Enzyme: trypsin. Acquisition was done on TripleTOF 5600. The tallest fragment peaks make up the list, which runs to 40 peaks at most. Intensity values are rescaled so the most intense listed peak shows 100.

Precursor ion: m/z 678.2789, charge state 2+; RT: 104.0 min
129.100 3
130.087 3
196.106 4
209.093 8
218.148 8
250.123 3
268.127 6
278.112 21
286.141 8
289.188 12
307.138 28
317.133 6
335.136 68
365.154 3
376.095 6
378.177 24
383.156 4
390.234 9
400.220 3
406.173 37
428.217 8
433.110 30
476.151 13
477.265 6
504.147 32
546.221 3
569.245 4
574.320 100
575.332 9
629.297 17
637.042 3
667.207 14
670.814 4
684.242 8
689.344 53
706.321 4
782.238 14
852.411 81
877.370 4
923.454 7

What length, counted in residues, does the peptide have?
13 residues long.

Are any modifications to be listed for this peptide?
Yes, it bears cyclisation to pyroglutamate on the N-terminus and phosphorylation on S3.

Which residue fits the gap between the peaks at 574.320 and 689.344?
gap=115.024; residue=aspartate (D); residue mass=115.027

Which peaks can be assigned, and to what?
218.148 [y2 +AK], 289.188 [y3 +A], 390.234 [y4 +T], 477.265 [y5 +S], 574.320 [y6 +P], 689.344 [y7 +D], 852.411 [y8 +Y], 923.454 [y9 +A], 209.093 [b2 +[Gln->pyro-Glu]-QP], 376.095 [b3 +S[Phospho]], 433.110 [b4 +G], 504.147 [b5 +A], 667.207 [b6 +Y], 782.238 [b7 +D], 130.087 [y1-17], 278.112 [b3-98], 335.136 [b4-98], 406.173 [b5-98], 569.245 [b6-98], 476.151 [a5], 629.297 [precursor-98(2+)], 268.127 [PST-18 internal], 286.141 [PST internal], 428.217 [PSTAA internal]

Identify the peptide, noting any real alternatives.
[Gln->pyro-Glu]-QPS[Phospho]GAYDPSTAAK, secure, 99%

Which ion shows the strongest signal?
Identity of m/z 574.320: y6 - the last 6 residues (PSTAAK), charge 1+.

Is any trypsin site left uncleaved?
None.